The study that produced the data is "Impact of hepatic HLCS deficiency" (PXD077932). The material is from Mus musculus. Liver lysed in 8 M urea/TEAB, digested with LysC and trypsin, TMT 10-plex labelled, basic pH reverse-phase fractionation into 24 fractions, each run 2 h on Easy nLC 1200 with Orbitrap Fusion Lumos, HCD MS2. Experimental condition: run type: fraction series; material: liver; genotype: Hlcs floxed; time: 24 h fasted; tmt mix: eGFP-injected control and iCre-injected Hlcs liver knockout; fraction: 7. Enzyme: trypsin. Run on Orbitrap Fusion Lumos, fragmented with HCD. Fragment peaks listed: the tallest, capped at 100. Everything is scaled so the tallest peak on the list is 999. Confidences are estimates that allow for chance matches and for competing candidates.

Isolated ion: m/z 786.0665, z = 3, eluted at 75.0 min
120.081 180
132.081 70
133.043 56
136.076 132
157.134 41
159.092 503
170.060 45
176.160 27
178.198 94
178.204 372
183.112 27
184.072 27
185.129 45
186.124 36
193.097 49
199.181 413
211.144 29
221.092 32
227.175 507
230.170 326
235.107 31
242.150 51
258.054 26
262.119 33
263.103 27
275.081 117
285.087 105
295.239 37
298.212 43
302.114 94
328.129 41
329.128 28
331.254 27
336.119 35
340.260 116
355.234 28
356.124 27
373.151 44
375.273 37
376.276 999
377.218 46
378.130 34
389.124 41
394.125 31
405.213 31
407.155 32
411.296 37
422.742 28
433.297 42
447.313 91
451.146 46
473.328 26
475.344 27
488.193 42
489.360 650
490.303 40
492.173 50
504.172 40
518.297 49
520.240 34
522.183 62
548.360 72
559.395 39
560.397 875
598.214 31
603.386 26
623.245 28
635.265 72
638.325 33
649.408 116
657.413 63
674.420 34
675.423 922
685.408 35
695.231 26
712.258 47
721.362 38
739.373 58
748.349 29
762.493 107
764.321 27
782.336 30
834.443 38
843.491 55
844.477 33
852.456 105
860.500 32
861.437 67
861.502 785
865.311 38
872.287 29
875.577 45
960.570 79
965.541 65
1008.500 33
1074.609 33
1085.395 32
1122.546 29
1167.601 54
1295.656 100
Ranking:
  LLLAGYDDFNC(+57.02)NVWDALK(+229.16): 0.99
Modified residues: carbamidomethylation on C11 and a TMT 6/10/11-plex tag on K18 | Theoretical neutral mass: 2355.1772 Da | Intensity explained: 74% | Bond coverage: 13 of 17 | Protein: Guanine nucleotide-binding protein G(I)/G(S)/G(T) subunit beta-1 (Gnb1, P62874) | Residues: 284-301 | Protein's organism: Mus musculus | Measured neutral mass: 2355.178 Da | Order not fixed by the main ion series: G5-D8
Annotation:
120.08,F immonium
133.04,C(cam) immonium
136.08,Y immonium
157.13,int. LA-CO
159.09,W immonium
185.13,int. LA
193.10,int. GY-CO
199.18,a2
221.09,int. GY
227.18,b2
230.17,cleaved tag
235.11,int. DF-CO
242.15,int. LAG
262.12,int. FN
263.10,int. DF
275.08,int. NC(+57.02)
298.21,int. LLA
302.11,int. WD
336.12,int. GYD
340.26,b3
355.23,int. LLAG
373.15,int. WDA
376.28,y1
378.13,int. DDF
389.12,int. NC(+57.02)N
394.13,int. YDD
405.21,int. LAGY
407.16,int. AGYD
411.30,b4
422.74,y5-NH3++
451.15,int. GYDD
488.19,int. NC(+57.02)NV
489.36,y2
492.17,int. DDFN
560.40,y3
657.41,y4-H2O
675.42,y4
739.37,y10-H2O++
843.49,y5-H2O
844.48,y5-NH3
861.44,b8
861.50,y5
960.57,y6
1008.50,b9
1074.61,y7
1122.55,b10